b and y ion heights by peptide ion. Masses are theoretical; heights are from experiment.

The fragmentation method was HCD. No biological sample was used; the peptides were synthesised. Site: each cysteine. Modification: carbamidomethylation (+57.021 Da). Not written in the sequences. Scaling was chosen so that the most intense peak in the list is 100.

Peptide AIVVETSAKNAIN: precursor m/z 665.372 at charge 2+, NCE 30
133.061:100 y1
185.128:82 b2
246.145:17 y2
284.197:76 b3
383.265:18 b4
507.285:16 b10²⁺
542.803:13 b11²⁺
559.320:14 y5
630.357:11 y6
717.389:28 y7
771.425:11 b8
818.437:43 y8
947.479:36 y9
1013.563:19 b10
1046.548:40 y10
1084.600:48 b11
1145.616:14 y11
1197.684:13 b12

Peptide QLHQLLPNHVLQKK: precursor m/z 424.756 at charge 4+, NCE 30
147.113:37 y1
242.150:13 b2
275.208:22 y2
310.679:2 b5²⁺
321.863:4 y8³⁺
361.202:15 b9³⁺
376.742:14 y6²⁺
379.209:22 b3
403.266:8 y3
433.764:14 y7²⁺
482.290:100 y8²⁺
485.625:8 y12³⁺
507.267:8 b4
516.350:38 y4
538.832:9 y9²⁺
615.419:23 y5
620.352:12 b5
647.375:2 b11²⁺
659.404:3 y11²⁺
752.478:20 y6
866.521:8 y7
963.573:4 y8

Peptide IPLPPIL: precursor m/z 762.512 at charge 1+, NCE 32
211.144:14 b2
324.228:2 b3
342.239:9 y3
421.281:9 b4
439.292:100 y4
518.334:1 b5
552.376:2 y5
631.418:3 b6
649.428:4 y6

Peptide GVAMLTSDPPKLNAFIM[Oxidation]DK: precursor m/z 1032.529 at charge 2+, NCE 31
147.113:13 y1
157.097:8 b2
228.134:68 b3
262.140:9 y2
359.175:28 b4
409.175:22 y3
472.259:17 b5
522.259:13 y4
573.307:17 b6
645.350:37 y11²⁺
775.365:14 b8
854.408:9 y7
954.484:12 y17²⁺
1192.639:12 y10
1289.692:100 y11
1395.730:8 b14
1404.719:7 y12
1491.751:11 y13
1592.799:14 y14

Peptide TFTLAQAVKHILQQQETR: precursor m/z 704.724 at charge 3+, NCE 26
249.123:26 b2
276.167:13 y2
350.171:18 b3
463.255:3 b4
533.268:5 y4
534.292:5 b5
549.309:8 b10²⁺
576.810:8 y9²⁺
605.851:18 b11²⁺
640.857:5 y10²⁺
661.326:8 y5
662.393:11 b12²⁺
690.391:13 y11²⁺
725.910:21 y12²⁺
726.422:21 b13²⁺
789.385:16 y6
789.939:34 y13²⁺
790.451:29 b14²⁺
825.458:68 y14²⁺
832.456:3 b8
882.000:34 y15²⁺
902.469:24 y7
919.002:8 b16²⁺
932.524:100 y16²⁺
1015.553:5 y8
1152.612:5 y9

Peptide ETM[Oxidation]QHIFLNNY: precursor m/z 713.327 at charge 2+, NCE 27
182.081:36 y1
231.098:12 b2
296.124:68 y2
410.167:23 y3
508.747:17 b8²⁺
523.251:11 y4
565.769:9 b9²⁺
622.790:24 b10²⁺
643.250:47 b5
756.334:86 b6
903.403:100 b7
1016.487:89 b8
1130.530:64 b9
1244.573:17 b10